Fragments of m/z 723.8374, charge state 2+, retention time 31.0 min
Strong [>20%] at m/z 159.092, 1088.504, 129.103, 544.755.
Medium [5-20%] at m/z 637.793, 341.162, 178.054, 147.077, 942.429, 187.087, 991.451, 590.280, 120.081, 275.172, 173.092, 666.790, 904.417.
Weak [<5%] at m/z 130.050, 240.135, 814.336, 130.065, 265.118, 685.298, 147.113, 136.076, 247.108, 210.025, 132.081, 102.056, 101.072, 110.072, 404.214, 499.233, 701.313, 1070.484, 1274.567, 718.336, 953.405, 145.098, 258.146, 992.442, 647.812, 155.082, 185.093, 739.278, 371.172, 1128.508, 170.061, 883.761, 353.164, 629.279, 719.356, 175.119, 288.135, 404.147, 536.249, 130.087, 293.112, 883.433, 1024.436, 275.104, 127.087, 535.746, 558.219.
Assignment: ATWPSWQGEEKQ [very high]
Chemical formula: C65H91N17O21; Share of listed intensity explained: 66%; Organism: Homo sapiens; Observed mass: 1445.660 Da; Order taken from the database: A1-T2, G8-E9
Labelled peaks: 101.07 (Q immonium), 102.06 (E immonium), 130.05 (y1-17), 145.10 (a2), 147.08 (y1), 155.08 (b2-18), 159.09 (W immonium), 173.09 (b2), 185.09 (int PS), 258.15 (y2-17), 275.17 (y2), 288.14 (int TW), 341.16 (b3-18), 353.16 (int WPS-18), 371.17 (int WPS), 404.21 (y3), 499.23 (int PSWQ), 535.75 (y9-18^2+), 536.25 (y9-18^2+ iso1), 544.76 (y9^2+), 590.28 (y5), 629.28 (y10-17^2+), 637.79 (y10^2+), 685.30 (int PSWQGE), 701.31 (y6-17), 718.34 (y6), 904.42 (y7), 991.45 (y8), 1070.48 (y9-18), 1088.50 (y9)

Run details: In terms of species, the sample is from Homo sapiens. Recorded for this sample: strain: HUVEC; material: endothelial cell lysate immunoprecipitate; treatment: VEGF; time: 60 min; method: nanoLC-MS/MS Q Exactive, label-free DDA. Fragmentation | HCD.